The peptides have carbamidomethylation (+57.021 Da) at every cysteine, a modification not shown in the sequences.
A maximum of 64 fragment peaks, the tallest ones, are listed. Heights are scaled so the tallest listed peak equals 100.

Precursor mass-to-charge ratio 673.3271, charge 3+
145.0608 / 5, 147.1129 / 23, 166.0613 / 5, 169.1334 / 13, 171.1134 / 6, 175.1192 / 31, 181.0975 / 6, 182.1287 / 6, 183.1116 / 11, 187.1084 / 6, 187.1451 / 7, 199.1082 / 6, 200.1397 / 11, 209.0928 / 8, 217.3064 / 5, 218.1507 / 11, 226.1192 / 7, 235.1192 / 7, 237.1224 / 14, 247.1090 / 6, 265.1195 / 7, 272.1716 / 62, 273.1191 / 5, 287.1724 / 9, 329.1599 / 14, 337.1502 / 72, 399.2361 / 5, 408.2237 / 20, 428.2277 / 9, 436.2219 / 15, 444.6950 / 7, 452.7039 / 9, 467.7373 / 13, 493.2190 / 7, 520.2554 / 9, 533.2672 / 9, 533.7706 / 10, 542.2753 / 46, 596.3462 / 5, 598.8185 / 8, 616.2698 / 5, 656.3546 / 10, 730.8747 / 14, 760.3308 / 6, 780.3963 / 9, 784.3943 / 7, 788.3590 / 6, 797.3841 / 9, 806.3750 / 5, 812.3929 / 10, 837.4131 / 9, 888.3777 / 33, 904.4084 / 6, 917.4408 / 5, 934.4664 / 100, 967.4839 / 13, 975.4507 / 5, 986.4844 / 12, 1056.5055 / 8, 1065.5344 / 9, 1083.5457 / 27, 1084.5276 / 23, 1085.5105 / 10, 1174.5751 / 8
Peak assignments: 145.0608 -> b2; 147.1129 -> y1; 273.1191 -> b3; 444.6950 -> b8²⁺; 467.7373 -> y8²⁺; 493.2190 -> b9²⁺; 780.3963 -> y6; 837.4131 -> y7; 888.3777 -> b8; 917.4408 -> y8-NH3; 934.4664 -> y8
Sequence: SGQSEDRQPVPGQQM[+31.9898]TLK, probability 85%
Mods: dioxidation on M15 | Chemical formula: C81H136N26O32S | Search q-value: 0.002 | Protein: Complement C3 (C3, P01024) | Location: 567-584 | Protein's organism: Homo sapiens | Residues whose order the peaks leave open: S1-G2, S4-Q8, Q13-L17

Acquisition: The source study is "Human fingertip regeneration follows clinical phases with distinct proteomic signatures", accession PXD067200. The sample was prepared from Homo sapiens. Sample conditions: material: wound fluid; clinical group: fingertip amputation wound; treatment: silicone finger cap. Peptides were produced with trypsin as the protease. Instrument used: Q Exactive HF.